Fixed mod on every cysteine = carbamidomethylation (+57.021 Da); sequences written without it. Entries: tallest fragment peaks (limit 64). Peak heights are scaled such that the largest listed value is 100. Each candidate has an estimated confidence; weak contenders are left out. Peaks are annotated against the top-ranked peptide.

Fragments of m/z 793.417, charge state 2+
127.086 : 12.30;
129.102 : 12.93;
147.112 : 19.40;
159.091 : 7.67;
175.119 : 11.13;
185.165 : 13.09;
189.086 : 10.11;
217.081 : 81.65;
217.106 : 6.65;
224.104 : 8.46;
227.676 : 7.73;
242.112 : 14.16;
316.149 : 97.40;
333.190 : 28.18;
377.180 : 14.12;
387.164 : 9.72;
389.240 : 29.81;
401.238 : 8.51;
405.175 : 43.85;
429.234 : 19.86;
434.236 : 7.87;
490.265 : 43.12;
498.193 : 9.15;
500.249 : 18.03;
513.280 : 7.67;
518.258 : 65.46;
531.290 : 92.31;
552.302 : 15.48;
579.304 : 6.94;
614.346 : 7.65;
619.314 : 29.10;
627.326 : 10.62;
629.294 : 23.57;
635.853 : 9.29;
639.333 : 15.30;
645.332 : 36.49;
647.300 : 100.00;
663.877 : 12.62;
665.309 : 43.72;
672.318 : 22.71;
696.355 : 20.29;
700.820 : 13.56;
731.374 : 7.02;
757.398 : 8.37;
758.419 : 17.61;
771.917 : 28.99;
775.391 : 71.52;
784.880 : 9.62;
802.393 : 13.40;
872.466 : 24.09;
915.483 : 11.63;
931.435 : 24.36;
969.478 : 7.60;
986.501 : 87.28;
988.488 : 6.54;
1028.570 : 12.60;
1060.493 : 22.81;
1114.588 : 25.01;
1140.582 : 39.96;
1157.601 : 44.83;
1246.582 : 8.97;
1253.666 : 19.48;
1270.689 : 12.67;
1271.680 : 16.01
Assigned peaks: y1 +K 147.11 | y2 +W 333.19 | y3 +T 434.24 | y4 +P 531.29 | y5 +N 645.33 | y6 +L 758.42 | y7 +N 872.47 | y8 +N 986.50 | y9 +K[+43.0058] 1157.60 | y9++ 579.30 | y10 +I 1270.69 | y10++ 635.85 | b2 +SE 217.08 | b3 +V 316.15 | b4 +I 429.23 | b11++ 627.33 | y1-H2O 129.10 | y4-H2O 513.28 | y8-NH3 969.48 | y9-NH3 1140.58 | a2 189.09 | a4 401.24 | Imm-W 159.09
Match: SEVIK[+43.0058]NNLNPTWK, 0.90
Monoisotopic mass: 1584.8260 Da | Backbone bonds with an ion: 11 of 12 | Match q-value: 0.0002 | Source protein: Copine-1 (CPNE1, Q99829) | Taxon: Homo sapiens

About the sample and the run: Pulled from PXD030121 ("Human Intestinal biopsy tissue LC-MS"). The sample material stems from Homo sapiens. Sample details: material: colon biopsy tissue; clinical group: severe ulcerative colitis; treatment: none (no infliximab history). The proteins had been digested by trypsin. Instrument used: Orbitrap Exploris 480. Fragmentation used: HCD.